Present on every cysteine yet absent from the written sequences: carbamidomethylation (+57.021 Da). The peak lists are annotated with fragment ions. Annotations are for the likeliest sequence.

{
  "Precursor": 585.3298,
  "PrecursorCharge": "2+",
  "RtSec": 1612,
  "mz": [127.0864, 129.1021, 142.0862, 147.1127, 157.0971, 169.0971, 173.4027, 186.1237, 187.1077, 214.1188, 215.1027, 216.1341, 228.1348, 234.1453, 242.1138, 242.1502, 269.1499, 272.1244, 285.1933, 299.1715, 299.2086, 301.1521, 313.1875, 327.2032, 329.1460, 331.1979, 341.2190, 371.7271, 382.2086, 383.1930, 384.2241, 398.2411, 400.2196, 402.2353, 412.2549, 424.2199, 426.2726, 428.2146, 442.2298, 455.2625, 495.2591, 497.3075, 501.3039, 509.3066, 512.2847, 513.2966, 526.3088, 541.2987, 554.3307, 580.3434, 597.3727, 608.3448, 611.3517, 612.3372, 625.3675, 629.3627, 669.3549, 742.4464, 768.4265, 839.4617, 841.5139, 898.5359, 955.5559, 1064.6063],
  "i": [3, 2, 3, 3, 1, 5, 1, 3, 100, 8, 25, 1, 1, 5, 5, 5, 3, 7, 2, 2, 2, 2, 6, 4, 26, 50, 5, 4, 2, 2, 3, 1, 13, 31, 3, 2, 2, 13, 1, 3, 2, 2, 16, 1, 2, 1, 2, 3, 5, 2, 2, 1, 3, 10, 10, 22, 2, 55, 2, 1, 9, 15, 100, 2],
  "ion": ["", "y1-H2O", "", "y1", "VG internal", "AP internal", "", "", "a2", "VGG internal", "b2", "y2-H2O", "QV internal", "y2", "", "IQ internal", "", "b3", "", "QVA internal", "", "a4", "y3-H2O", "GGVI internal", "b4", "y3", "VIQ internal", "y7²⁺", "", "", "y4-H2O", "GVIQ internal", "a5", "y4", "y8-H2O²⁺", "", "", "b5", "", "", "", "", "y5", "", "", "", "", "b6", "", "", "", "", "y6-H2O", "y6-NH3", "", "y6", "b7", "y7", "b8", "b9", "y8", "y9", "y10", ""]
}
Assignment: DVGGVIQVAPSK
Chance of being right: 99%
Formula: C51H88N14O17; Monoisotopic mass: 1168.6452 Da; Mass error: -0.1 ppm; Bond coverage: 10 of 11; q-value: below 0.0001; Source protein: Foldase protein PrsA (prsA, A0A0D8FUV8); Position in protein: 311-322; Species: Ferrimicrobium acidiphilum; Order not fixed by the main ion series: D1-V2

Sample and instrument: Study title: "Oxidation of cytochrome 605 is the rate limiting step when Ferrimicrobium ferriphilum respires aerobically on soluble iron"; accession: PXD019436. The sample derives from Ferrimicrobium acidiphilum DSM 19497. Experimental condition: strain: DSM 19497; material: cells. The protease here was trypsin. Instrument: Orbitrap Fusion (fragmentation by HCD).